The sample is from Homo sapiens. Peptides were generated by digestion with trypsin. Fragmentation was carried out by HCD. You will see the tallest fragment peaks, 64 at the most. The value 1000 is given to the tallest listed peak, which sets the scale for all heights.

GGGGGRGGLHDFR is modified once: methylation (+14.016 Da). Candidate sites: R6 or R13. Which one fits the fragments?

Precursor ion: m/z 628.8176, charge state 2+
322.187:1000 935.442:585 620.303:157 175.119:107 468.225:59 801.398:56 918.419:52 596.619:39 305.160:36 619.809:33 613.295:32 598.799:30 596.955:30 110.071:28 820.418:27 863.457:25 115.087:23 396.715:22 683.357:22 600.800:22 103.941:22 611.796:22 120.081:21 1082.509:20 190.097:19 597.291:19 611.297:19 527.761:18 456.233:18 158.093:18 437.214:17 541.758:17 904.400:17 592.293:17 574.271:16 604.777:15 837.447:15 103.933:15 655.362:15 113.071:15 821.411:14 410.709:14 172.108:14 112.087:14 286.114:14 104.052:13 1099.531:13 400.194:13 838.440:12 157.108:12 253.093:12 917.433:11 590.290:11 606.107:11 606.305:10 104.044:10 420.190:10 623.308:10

The modification sits at R6, so the peptide is GGGGGR[Methyl]GGLHDFR. A modification at R6 accounts for y1 at 175.119, y2 at 322.187 and b11 at 935.442, whereas one at R13 does not.

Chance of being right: 0.99
Assignments: 110.071 H immonium; 112.087 R-NH3 immonium; 120.081 F immonium; 157.108 y1-H2O; 158.093 y1-NH3; 175.119 y1; 253.093 HD internal; 286.114 b5; 305.160 y2-NH3; 322.187 y2; 410.709 b10²⁺; 420.190 y3-NH3; 437.214 y3; 456.233 b6; 468.225 b11²⁺; 541.758 b12²⁺; 574.271 y4; 619.809 precursor-H2O²⁺; 620.303 precursor-NH3²⁺; 655.362 a9; 683.357 b9; 801.398 y7; 820.418 b10; 917.433 b11-H2O; 918.419 b11-NH3; 935.442 b11; 1082.509 b12